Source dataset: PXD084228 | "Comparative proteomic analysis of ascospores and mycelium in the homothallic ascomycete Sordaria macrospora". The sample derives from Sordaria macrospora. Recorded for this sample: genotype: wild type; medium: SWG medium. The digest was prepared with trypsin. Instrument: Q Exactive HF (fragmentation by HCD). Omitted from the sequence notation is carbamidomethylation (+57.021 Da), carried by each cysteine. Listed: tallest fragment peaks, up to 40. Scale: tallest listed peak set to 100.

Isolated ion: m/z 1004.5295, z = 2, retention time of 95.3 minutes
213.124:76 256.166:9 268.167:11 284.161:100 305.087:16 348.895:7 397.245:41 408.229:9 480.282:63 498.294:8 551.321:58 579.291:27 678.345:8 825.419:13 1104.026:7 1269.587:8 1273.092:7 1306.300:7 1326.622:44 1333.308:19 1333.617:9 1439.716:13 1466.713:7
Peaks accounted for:
m/z 408.229: y3
m/z 579.291: y5
m/z 678.345: y6
m/z 825.419: y7
m/z 1269.587: y11
m/z 1326.622: y12
m/z 1439.716: y13
m/z 213.124: b2
m/z 284.161: b3
m/z 397.245: b4
m/z 498.294: b5
m/z 480.282: b5-H2O
m/z 551.321: b6-H2O
m/z 256.166: a3
Matches:
1) [+27.9949]-LAAITALGDSLEFVGNNFK, 0.90
Modifications: formylation on the N-terminus
Error: +6.5 ppm
Share of listed intensity explained: 84%
Bond coverage: 11 of 18
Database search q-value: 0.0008
Organism: Sordaria macrospora
Order not fixed by the main ion series: L1-A2, D9-E12, G15-N16, N17-K19